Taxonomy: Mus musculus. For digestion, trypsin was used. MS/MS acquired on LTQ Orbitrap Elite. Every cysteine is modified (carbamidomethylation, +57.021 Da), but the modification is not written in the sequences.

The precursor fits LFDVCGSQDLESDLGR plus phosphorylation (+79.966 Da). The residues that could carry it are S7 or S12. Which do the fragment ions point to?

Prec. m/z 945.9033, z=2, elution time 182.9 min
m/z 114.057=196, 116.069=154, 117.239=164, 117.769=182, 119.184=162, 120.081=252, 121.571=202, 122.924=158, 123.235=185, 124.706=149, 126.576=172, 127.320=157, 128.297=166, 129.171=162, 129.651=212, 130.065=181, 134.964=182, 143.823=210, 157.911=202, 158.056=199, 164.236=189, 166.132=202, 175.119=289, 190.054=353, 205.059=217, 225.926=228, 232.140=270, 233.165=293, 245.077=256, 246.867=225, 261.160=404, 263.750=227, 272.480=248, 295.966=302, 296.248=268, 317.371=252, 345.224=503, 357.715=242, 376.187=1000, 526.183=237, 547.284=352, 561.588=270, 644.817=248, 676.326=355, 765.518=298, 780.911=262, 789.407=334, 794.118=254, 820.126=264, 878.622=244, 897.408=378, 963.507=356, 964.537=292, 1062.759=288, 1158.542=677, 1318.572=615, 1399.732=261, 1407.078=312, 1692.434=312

The location is S7: LFDVCGS(+79.97)QDLESDLGR. A modification at S7 accounts for y5 at 547.284, y6 at 676.326 and y7 at 789.407, whereas one at S12 does not.

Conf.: 0.99
Annotated peaks: 376.19 -> b3, 1158.54 -> y11-H3PO4, 1318.57 -> y12-H3PO4, 345.22 -> y3, 261.16 -> b2, 676.33 -> y6, 547.28 -> y5, 789.41 -> y7, 233.17 -> a2, 175.12 -> y1, 232.14 -> y2, 120.08 -> F immonium